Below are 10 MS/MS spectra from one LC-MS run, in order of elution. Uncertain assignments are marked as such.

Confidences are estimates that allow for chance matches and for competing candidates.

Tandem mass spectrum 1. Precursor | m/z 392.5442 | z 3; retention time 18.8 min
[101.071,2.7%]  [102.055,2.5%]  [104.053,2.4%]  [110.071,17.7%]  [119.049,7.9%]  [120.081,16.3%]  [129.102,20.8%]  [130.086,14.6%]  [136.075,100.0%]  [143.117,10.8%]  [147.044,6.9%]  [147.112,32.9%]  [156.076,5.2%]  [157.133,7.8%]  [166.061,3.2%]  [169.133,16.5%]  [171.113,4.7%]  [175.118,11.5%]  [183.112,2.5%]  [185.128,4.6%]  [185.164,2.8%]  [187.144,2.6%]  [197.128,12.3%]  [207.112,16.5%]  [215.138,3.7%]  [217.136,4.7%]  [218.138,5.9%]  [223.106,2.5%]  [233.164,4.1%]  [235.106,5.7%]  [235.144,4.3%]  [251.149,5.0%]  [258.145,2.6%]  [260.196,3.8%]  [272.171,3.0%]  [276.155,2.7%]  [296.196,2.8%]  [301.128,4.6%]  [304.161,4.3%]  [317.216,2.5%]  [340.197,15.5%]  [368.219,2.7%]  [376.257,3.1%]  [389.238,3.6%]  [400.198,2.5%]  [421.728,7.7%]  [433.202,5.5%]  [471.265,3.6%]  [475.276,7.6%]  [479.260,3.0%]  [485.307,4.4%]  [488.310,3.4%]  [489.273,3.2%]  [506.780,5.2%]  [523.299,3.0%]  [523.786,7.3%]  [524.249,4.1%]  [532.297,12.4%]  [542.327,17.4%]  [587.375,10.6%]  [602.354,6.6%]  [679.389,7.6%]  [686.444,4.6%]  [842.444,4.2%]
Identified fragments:
147.112 y1 +K
260.196 y2 +L
317.216 y3 +G
485.307 y5 +PA
542.327 y6 +G
679.389 y7 +H
340.197 y7++
842.444 y8 +Y
421.728 y8++
471.265 y9++ +V
506.780 y10++ +A
235.106 b2 +YA
129.102 y1-H2O
130.086 y1-NH3
207.112 a2
143.117 internal AV-CO
171.113 internal AV
301.128 internal YH
400.198 internal VYH
110.071 H immonium
136.075 Y immonium
Candidates, best first:
#1 YAVYHGPAGLK (99%)
Share of listed intensity explained: 56%
Measured neutral mass: 1174.611 Da

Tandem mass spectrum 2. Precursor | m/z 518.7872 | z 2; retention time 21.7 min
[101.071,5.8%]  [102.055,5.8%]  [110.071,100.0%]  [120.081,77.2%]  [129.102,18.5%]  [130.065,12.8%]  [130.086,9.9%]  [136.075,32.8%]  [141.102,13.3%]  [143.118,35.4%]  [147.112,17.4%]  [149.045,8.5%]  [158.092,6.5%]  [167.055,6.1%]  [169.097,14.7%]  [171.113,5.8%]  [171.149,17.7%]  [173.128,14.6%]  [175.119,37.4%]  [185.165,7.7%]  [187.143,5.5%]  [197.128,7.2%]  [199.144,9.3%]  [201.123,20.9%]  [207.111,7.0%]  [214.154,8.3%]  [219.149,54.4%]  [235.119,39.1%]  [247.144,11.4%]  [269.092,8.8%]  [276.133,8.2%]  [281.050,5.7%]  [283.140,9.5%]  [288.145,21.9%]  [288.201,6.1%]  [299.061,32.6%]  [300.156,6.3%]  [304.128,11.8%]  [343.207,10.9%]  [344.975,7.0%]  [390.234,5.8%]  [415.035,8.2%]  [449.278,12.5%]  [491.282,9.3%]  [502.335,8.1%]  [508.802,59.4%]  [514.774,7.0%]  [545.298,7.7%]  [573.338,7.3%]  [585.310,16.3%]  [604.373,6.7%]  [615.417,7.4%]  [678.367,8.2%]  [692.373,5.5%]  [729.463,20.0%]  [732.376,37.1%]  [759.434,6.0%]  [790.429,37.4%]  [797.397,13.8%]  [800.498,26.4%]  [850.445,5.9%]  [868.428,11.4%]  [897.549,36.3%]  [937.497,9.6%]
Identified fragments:
147.112 y1 +K
390.234 y4 +TAA
491.282 y5 +T
790.429 y8 +GEI
937.497 y9 +F
247.144 b2 +VF
129.102 y1-H2O
130.086 y1-NH3
201.123 y2-NH3
219.149 a2
300.156 internal GEI
102.055 E immonium
120.081 F immonium
Candidates, best first:
#1 VFGEITTAAK (90%)
Share of listed intensity explained: 26%
Species: Arabidopsis thaliana
Measured neutral mass: 1035.560 Da

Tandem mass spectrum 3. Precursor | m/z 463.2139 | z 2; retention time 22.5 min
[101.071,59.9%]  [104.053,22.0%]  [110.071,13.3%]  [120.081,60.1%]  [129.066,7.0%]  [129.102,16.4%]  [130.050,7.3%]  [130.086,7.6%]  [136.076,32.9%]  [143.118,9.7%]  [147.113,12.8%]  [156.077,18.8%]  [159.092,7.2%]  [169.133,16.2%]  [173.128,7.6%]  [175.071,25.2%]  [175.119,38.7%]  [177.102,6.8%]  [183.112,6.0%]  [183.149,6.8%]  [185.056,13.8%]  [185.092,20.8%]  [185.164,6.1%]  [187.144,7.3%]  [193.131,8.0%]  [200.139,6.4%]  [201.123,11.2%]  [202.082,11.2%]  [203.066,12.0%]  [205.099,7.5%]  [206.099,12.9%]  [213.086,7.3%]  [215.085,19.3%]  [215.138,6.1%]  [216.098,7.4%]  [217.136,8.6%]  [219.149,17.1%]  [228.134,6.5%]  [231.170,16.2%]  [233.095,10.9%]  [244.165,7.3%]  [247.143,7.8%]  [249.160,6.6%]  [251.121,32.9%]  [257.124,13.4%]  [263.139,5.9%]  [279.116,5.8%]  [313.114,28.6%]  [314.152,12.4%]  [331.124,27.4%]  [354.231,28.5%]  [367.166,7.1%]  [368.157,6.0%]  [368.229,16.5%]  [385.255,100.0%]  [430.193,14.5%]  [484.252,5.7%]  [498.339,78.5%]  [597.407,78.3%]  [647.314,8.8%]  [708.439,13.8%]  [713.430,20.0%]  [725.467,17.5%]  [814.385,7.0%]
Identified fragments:
156.077 y1 +H
257.124 y2 +T
484.252 y4 +VQ
647.314 y5 +Y
279.116 b2 +MF
368.157 y3-NH3
251.121 a2
101.071 Q immonium
104.053 M immonium
110.071 H immonium
120.081 F immonium
136.076 Y immonium
Candidates, best first:
#1 MFYVQTH (65%)
Measured neutral mass: 924.413 Da

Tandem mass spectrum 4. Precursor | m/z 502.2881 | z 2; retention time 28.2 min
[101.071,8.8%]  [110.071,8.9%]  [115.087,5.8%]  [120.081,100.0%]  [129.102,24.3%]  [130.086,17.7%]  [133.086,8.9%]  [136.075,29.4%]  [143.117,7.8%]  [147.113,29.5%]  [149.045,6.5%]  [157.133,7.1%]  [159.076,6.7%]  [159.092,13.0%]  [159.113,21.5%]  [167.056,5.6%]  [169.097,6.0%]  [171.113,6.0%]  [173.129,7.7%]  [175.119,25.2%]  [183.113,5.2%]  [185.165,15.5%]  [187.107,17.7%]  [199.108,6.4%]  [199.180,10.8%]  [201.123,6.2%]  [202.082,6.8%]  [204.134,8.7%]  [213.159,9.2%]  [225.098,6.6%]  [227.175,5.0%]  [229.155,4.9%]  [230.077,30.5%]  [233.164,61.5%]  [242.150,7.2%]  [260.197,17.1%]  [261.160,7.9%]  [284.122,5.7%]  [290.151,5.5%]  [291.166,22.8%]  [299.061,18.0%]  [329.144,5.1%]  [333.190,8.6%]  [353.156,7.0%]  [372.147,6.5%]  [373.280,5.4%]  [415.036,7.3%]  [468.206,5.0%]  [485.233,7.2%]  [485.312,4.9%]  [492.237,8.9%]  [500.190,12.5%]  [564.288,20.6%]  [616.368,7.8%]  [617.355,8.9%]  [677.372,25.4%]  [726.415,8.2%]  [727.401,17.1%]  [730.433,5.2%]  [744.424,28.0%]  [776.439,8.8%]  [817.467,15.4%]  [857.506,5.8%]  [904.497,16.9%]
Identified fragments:
147.113 y1 +K
260.197 y2 +I
617.355 y5 +EEV
730.433 y6 +L
817.467 y7 +S
904.497 y8 +S
187.107 b2 +VS
129.102 y1-H2O
130.086 y1-NH3
169.097 b2-H2O
159.113 a2
Candidates, best first:
#1 VSSLEEVIK (99%)
Share of listed intensity explained: 21%
Measured neutral mass: 1002.562 Da

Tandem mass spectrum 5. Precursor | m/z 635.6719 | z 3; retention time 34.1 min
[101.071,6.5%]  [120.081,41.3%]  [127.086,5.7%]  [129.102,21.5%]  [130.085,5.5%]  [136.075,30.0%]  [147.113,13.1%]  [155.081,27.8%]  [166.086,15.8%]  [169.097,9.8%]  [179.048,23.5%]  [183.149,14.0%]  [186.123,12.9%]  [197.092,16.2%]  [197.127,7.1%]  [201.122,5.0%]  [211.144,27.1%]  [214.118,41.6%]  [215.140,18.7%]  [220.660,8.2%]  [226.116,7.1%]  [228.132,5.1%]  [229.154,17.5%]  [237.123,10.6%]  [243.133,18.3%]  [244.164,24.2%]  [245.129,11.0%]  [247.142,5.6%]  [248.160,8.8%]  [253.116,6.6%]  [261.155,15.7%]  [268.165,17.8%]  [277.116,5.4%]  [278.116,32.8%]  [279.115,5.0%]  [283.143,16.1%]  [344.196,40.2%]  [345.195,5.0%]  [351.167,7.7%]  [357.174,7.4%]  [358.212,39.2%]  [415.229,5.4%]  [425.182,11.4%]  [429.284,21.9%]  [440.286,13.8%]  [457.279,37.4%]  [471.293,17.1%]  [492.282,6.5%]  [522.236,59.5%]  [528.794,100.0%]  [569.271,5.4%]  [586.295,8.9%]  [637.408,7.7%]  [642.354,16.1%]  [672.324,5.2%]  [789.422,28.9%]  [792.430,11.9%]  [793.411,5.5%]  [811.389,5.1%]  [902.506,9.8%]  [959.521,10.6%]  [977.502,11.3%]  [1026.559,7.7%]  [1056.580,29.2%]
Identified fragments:
147.113 y1 +K
248.160 y2 +T
492.282 y4 +MI
792.430 y7 +SNV
977.502 y9 +NA
214.118 b2 +VN
672.324 b7
129.102 y1-H2O
130.085 y1-NH3
344.196 y6-H2O++
197.092 b2-NH3
811.389 b9-NH3
186.123 a2
Candidates, best first:
#1 VNGSTVNVGVNASNVMITK selected as M+1 (90%)
Share of listed intensity explained: 18%
Species: Arabidopsis thaliana
Measured neutral mass: 1903.994 Da (M+1 peak)

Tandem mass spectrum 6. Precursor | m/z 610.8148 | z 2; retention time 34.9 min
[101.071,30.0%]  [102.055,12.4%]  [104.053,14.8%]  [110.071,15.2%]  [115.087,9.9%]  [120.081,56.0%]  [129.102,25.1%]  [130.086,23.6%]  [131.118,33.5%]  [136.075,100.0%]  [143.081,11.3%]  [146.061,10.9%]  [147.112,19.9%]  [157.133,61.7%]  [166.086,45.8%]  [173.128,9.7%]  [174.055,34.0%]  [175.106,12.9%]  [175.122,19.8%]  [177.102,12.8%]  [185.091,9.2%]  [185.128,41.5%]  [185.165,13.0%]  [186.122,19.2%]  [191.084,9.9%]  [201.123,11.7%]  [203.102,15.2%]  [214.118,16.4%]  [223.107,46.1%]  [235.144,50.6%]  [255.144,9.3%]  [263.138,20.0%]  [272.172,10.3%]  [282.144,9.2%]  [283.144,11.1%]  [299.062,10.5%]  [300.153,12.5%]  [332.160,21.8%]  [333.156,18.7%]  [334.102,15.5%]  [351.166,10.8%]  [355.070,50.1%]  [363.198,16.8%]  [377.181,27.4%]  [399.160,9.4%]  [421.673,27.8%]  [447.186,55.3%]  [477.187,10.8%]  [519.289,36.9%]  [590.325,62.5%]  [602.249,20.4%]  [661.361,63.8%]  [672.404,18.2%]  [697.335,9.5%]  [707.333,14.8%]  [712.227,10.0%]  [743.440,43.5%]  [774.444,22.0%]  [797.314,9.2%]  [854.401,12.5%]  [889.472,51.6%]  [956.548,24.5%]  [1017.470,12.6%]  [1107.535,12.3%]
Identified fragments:
363.198 y3 +STR
519.289 y5 +GV
590.325 y6 +A
661.361 y7 +A
774.444 y8 +L
889.472 y9 +D
1107.535 y10 +W(diox)
332.160 b2 +LW(diox)
447.186 b3 +D
300.153 internal DLA
Candidates, best first:
#1 LW(diox)DLAAGVSTR (90%)
Share of listed intensity explained: 23%
Species: Arabidopsis thaliana
Measured neutral mass: 1219.615 Da

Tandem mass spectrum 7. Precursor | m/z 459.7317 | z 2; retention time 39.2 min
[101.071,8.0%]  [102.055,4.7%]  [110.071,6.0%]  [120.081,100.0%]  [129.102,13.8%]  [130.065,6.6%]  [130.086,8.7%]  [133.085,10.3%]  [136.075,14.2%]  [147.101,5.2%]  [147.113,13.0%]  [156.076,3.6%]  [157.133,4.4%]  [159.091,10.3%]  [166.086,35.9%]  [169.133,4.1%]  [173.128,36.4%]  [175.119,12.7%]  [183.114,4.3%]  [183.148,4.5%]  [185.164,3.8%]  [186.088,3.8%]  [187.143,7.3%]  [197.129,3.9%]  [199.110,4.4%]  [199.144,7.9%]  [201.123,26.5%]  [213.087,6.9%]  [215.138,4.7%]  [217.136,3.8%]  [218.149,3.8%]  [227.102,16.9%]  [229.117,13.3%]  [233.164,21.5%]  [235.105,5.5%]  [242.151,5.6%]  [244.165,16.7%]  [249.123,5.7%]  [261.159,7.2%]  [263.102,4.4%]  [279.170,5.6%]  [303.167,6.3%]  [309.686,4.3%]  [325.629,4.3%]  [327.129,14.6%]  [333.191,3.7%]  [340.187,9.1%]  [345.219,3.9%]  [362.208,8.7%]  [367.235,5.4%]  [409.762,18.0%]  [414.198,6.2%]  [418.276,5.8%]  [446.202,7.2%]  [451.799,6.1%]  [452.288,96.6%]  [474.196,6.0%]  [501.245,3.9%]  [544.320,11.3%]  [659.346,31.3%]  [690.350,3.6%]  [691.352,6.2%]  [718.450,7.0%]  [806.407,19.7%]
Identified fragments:
166.086 y1 +F
279.170 y2 +L
690.350 y6
229.117 b2 +LD
414.198 b4 +GQ
261.159 y2-H2O
201.123 a2
340.187 internal PEL
101.071 Q immonium
102.055 E immonium
120.081 F immonium
Candidates, best first:
#1 LDGQPELF (50%)
Measured neutral mass: 917.449 Da

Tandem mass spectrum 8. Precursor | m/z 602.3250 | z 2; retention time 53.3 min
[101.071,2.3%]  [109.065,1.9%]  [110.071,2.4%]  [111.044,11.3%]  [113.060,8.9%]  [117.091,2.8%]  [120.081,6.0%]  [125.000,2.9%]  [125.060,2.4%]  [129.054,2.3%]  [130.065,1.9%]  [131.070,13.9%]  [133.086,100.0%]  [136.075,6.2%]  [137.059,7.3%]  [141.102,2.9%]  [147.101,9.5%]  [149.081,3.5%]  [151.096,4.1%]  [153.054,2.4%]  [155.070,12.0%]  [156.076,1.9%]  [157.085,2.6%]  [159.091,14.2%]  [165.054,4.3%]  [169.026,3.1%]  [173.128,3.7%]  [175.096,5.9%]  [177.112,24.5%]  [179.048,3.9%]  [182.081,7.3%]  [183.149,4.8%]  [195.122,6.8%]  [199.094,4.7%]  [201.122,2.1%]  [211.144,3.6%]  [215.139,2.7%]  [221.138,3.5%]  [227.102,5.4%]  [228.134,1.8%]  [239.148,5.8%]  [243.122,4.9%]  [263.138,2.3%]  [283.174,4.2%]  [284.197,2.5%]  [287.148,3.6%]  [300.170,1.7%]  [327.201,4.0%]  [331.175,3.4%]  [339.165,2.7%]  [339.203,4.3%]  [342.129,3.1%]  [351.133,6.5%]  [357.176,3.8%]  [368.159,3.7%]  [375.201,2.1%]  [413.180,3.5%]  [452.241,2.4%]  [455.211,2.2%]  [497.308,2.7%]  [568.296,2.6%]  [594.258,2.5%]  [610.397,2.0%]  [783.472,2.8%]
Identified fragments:
182.081 y1 +Y
368.159 y2 +W
594.258 y4 +PE
284.197 b3 +IGI
610.397 b6 +INV
136.075 Y immonium
159.091 W immonium
Candidates, best first:
#1 IGIINVPEWY (60%)
Measured neutral mass: 1202.635 Da

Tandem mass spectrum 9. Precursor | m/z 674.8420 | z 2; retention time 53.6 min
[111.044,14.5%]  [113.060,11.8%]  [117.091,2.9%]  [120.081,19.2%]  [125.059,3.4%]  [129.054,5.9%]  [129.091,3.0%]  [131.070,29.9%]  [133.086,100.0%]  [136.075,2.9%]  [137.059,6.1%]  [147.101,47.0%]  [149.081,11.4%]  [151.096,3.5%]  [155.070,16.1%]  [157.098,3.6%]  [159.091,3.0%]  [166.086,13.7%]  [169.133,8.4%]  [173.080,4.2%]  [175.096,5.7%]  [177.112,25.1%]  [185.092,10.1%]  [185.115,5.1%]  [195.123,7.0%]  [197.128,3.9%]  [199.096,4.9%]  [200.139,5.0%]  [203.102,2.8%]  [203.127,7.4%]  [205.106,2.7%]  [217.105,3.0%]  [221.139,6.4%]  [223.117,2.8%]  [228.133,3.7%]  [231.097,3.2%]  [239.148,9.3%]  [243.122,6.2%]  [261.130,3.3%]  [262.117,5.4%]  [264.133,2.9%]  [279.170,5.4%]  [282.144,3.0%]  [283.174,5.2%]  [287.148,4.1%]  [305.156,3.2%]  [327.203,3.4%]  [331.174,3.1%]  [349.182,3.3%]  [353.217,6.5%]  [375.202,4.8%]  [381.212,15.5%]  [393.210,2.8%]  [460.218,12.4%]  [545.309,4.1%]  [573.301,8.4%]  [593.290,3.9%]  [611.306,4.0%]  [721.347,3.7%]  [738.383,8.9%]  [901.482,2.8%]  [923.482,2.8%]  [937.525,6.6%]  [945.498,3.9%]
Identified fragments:
166.086 y1 +F
279.170 y2 +L
393.210 y3 +N
738.383 y6 +PTF
231.097 b2 +ET
611.306 b6
375.202 y3-H2O
721.347 y6-NH3
593.290 b6-H2O
203.102 a2
120.081 F immonium
Candidates, best first:
#1 ETPSPVPTFNLF (75%)
Measured neutral mass: 1347.669 Da

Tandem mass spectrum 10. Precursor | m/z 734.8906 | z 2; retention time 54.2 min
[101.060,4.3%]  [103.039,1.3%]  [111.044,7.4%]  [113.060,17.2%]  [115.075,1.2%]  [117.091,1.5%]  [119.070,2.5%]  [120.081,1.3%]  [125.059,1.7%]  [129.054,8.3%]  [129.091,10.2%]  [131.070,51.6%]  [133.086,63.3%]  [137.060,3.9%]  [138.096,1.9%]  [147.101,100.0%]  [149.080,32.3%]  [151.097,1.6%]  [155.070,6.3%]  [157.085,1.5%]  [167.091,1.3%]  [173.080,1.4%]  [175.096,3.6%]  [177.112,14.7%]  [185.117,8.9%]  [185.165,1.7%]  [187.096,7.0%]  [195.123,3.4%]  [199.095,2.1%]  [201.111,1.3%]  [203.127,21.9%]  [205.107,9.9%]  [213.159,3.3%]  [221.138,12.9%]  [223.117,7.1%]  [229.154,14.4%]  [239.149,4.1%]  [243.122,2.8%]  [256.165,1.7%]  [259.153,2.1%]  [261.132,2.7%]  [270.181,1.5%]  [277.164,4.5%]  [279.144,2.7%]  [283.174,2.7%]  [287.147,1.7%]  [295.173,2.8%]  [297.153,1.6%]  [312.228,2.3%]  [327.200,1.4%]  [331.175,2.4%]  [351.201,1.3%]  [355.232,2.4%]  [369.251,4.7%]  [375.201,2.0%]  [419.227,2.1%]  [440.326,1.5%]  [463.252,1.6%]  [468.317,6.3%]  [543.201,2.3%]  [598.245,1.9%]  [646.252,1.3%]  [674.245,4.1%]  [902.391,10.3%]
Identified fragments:
229.154 y2 +PL
902.391 y8
213.159 b2 +LV
312.228 b3 +V
468.317 b5 +VG
185.165 a2
Candidates, best first:
#1 LVVVGVPPMGC(cam)MPL (55%)
Measured neutral mass: 1467.767 Da

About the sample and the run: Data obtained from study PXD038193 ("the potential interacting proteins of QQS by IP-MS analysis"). The sample was taken from Arabidopsis thaliana. Proteins were subjected to digestion with trypsin. Acquisition: HCD on LTQ.